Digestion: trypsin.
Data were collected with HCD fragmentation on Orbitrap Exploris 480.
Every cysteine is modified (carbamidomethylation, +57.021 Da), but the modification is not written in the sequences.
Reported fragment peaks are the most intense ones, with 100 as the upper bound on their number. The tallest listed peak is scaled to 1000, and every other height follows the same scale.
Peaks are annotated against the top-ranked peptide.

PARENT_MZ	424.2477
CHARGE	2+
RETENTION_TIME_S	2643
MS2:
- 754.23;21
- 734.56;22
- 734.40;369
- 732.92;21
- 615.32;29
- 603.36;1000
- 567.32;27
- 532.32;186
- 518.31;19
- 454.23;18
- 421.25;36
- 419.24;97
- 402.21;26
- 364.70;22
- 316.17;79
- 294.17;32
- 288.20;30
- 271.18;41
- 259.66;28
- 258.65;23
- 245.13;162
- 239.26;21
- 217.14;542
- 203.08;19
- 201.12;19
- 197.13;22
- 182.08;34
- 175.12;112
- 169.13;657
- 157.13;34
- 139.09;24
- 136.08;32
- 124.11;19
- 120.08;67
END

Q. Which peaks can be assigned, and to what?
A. 175.12 is y1 | 203.08 is MA internal | 217.14 is a2 | 245.13 is b2 | 271.18 is y2-NH3 | 288.20 is y2 | 316.17 is b3 | 402.21 is y3-NH3 | 419.24 is y3 | 532.32 is y4 | 603.36 is y5 | 734.40 is y6

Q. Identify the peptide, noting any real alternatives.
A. LMALMIR (0.99)

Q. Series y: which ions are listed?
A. y1, y2, y3, y4, y5 and y6.